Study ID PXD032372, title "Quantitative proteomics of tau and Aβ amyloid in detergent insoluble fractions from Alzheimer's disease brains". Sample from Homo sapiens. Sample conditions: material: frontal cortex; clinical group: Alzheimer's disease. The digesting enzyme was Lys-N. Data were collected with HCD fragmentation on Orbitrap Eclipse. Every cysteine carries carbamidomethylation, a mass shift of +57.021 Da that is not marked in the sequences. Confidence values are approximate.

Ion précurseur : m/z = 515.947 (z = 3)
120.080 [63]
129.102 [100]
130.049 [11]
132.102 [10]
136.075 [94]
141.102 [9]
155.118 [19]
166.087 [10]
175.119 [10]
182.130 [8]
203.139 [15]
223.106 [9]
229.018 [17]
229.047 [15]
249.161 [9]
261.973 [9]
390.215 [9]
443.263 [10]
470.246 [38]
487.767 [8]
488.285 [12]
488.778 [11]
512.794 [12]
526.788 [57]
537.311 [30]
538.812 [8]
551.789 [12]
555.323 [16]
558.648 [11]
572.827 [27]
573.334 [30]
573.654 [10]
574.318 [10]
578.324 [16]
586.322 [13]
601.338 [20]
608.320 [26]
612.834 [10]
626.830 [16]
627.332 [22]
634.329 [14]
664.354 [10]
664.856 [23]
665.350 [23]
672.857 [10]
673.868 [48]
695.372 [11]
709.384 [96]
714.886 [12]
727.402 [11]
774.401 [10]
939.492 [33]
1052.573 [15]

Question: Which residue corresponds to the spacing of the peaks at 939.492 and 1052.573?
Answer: The gap equals 113.081 and corresponds to leucine or isoleucine (L/I), which has a residue mass of 113.084.

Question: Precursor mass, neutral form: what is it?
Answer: It comes to 1544.819 Da, via (m/z − 1.00728) × 3.

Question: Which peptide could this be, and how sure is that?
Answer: KLAREEPDIYQIA
Confidence in the match: almost certain, 99%

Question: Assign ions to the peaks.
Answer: 136.075 = immonium Y, 203.139 = y2, 470.246 = b8^2+, 526.788 = b9^2+, 608.320 = b10^2+, 727.402 = b6, 939.492 = b8, 1052.573 = b9

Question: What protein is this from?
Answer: Tight junction protein 1 (TJP1, Q07157), residues 660 to 672.

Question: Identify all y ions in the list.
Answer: y2.

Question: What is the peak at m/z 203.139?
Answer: The signal at m/z 203.139 corresponds to y2, namely the last 2 residues (IA), charge 1+.